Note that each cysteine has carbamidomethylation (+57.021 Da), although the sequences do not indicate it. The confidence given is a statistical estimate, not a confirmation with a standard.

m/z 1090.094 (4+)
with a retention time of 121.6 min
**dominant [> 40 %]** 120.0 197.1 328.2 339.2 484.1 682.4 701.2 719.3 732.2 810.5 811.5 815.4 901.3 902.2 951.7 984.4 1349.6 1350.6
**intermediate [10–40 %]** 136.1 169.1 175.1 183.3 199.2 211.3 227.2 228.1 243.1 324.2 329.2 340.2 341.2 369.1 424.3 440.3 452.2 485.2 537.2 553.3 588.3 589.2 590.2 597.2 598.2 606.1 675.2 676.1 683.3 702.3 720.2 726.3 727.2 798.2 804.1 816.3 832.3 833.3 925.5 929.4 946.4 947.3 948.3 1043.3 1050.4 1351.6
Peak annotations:
y1+: 175.1
y6+: 682.4
y7+: 810.5
y8+: 925.5
y12+: 1349.6
y12++: 675.2
y16++: 901.3
y17++: 951.7
b5+: 606.1
b6+: 719.3
b7+: 832.3
b8+: 946.4
b9+: 1043.3
y3-H2O+: 341.2
b5-H2O+: 588.3
b8-NH3+: 929.4
immonium F: 120.0
immonium Y: 136.1
y6+ isotope: 683.3
y7+ isotope: 811.5
y12+ isotope: 1350.6
Best hit: EAYNQLINPEPVMFPTVADLNVTPLQLPVDIDKPILAIR
Estimated probability: 90%
Modified residues: none | Calculated mass: 4356.3443 Da | Cleavages seen: 12 of 38 | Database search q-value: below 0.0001 | From protein: Uncharacterized protein (SPN3US_0005, G5DE98) | Protein positions: 142-180 | Organism: Salmonella phage | Neutral mass: 4356.347 Da | Residues the ladder does not order: E1-Q5, E10-V22, P24-L27, P28-I31, P34-I38

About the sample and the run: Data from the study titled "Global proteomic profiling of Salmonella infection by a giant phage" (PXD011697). Sample species: Salmonella phage SPN3US. Sample conditions: material: cells; medium: M9CA medium with glucose. Digest: trypsin. MS instrument: Orbitrap Fusion Lumos. Fragment m/z values are accurate only to about 0.5.